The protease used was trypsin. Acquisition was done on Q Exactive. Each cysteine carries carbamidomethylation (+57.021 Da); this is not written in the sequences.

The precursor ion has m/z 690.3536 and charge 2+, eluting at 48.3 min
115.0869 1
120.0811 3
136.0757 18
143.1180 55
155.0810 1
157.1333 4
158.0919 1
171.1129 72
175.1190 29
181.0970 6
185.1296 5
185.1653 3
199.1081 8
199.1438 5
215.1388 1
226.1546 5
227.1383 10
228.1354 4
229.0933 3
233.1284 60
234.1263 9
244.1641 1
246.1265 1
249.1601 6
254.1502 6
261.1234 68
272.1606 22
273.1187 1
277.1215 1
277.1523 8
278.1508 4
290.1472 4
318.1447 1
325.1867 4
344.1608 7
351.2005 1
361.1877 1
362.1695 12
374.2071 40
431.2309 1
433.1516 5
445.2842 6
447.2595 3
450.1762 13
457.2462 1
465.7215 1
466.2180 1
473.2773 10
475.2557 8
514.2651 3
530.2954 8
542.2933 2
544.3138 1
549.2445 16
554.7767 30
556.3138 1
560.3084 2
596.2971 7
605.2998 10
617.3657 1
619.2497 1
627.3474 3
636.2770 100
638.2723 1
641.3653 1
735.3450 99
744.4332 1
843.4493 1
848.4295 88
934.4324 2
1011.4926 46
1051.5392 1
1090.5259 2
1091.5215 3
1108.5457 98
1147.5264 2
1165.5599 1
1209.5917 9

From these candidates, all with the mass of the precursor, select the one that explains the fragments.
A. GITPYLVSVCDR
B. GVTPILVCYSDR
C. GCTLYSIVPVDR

A

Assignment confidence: secure
Fragment assignments:
636.2770: y5
735.3450: y6
1108.5457: y9
848.4295: y7
171.1129: b2
261.1234: PY internal
233.1284: PY-CO internal
143.1180: a2
1011.4926: y8
374.2071: PYL internal
554.7767: y9^2+
175.1190: y1
272.1606: b3
136.0757: Y immonium
549.2445: y4
450.1762: y3
362.1695: TPY internal
473.2773: PYLV internal
605.2998: y10^2+
1209.5917: y10
199.1081: TP internal
475.2557: ITPY internal
277.1523: YL internal
344.1608: TPY-H2O internal
596.2971: y10-H2O^2+
254.1502: b3-H2O
249.1601: YL-CO internal
181.0970: TP-H2O internal
433.1516: y3-NH3
290.1472: y2
627.3474: b6-H2O
514.2651: b5-H2O
1091.5215: y9-NH3
1090.5259: y9-H2O
560.3084: PYLVS internal
158.0919: y1-NH3
244.1641: a3
273.1187: y2-NH3
215.1388: IT internal
351.2005: b4-H2O
619.2497: y5-NH3
744.4332: b7